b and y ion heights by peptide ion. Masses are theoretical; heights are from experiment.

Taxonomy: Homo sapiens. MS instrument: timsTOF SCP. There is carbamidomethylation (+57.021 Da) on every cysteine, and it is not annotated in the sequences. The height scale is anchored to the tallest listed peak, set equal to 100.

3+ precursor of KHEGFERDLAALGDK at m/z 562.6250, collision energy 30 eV
266.161	45	b2
432.245	69	y4
452.225	15	b4
479.769	95	y9^2
503.282	49	y5
556.778	92	b9^2
574.320	63	y6
592.296	57	b10^2
599.294	74	b5
627.815	89	b11^2
646.336	100	y12^2
684.357	96	b12^2
687.404	8	y7
710.857	84	y13^2
770.381	90	b14^2
779.386	89	y14^2

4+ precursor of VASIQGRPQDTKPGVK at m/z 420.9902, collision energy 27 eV
246.181	56	y2
400.255	74	y4
499.287	30	b5
591.833	100	y11^2
629.398	26	y6
655.862	86	y12^2
712.404	92	y13^2
712.410	73	b7
755.920	65	y14^2
969.536	41	y9

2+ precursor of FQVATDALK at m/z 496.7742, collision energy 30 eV
260.197	36	y2
276.134	100	b2
331.234	42	y3
375.203	31	b3
446.261	28	y4
547.287	39	b5
547.309	56	y5
618.346	40	y6
662.314	34	b6
717.414	74	y7
845.473	36	y8

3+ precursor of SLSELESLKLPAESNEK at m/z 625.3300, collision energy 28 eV
387.685	84	y7^2
417.198	62	b4
508.275	53	y9^2
530.282	44	b5
606.273	7	y5
659.325	62	b6
672.854	66	y12^2
746.357	27	b7
774.363	66	y7
793.917	75	y14^2
837.433	100	y15^2
887.447	66	y8
1015.542	39	y9

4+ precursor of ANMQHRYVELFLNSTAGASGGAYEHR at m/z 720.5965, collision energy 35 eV
395.186	78	y7^2
441.220	55	y3
500.743	42	b8^2
565.264	100	b9^2
588.773	65	y12^2
621.806	92	b10^2
732.342	68	y6
738.346	47	b6
789.364	35	y7
808.904	93	b13^2
876.396	55	y8
1004.454	52	y10
1075.492	76	y11

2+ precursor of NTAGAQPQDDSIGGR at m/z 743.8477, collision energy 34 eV
216.098	40	b2
287.135	38	b3
289.162	69	y3
344.156	44	b4
402.246	29	y4
415.194	44	b5
489.278	20	y5
543.252	43	b6
604.305	32	y6
719.332	24	y7
768.363	24	b8
847.390	20	y8
883.390	33	b9
944.443	100	y9
1072.502	4	y10
1200.560	14	y12
1271.597	49	y13